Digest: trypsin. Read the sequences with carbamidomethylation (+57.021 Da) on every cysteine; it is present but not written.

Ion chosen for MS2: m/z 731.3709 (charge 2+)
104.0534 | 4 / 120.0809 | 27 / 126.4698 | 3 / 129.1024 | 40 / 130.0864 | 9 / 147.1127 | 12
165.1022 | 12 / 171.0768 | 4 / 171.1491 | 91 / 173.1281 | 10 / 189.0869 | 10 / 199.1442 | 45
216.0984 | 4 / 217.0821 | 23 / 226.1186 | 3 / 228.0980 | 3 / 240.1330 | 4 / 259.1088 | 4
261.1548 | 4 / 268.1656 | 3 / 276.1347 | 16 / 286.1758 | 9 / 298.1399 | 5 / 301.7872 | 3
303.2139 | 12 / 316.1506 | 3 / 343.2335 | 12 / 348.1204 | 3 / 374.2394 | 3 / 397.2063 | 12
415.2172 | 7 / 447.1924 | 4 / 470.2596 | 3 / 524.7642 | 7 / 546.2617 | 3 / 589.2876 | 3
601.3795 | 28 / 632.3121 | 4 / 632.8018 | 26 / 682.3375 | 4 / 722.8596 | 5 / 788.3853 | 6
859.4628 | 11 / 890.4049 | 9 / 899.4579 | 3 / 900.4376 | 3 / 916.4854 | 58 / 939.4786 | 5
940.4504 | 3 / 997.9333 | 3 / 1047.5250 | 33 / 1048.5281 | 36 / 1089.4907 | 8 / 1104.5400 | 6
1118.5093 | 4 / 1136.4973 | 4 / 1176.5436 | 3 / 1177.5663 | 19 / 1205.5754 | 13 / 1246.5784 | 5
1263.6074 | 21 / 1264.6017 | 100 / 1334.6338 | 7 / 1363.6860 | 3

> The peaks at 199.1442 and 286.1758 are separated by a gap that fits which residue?
Gap of 87.0316 observed, consistent with residue mass 87.0320 for serine (S).

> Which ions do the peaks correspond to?
y1 (147.1127) | y2 (303.2139) | y5 (601.3795) | y7 (859.4628) | y8 (916.4854) | y9 (1047.5250) | y11 (1263.6074) | b2 (199.1442) | b3 (286.1758) | b4 (415.2172) | b5 (546.2617) | y1-H2O (129.1024) | y1-NH3 (130.0864) | y8-NH3 (899.4579) | y11-NH3 (1246.5784) | b3-H2O (268.1656) | b4-H2O (397.2063) | a2 (171.1491) | parent-NH3++ (722.8596) | SE-CO internal (189.0869) | SE internal (217.0821) | VSE-H2O internal (298.1399) | VSE internal (316.1506) | SEM internal (348.1204) | VSEM internal (447.1924) | M immonium (104.0534) | y9 isotope (1048.5281)

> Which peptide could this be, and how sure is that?
VVSEMGEEGQIRK
Est. probability: 99%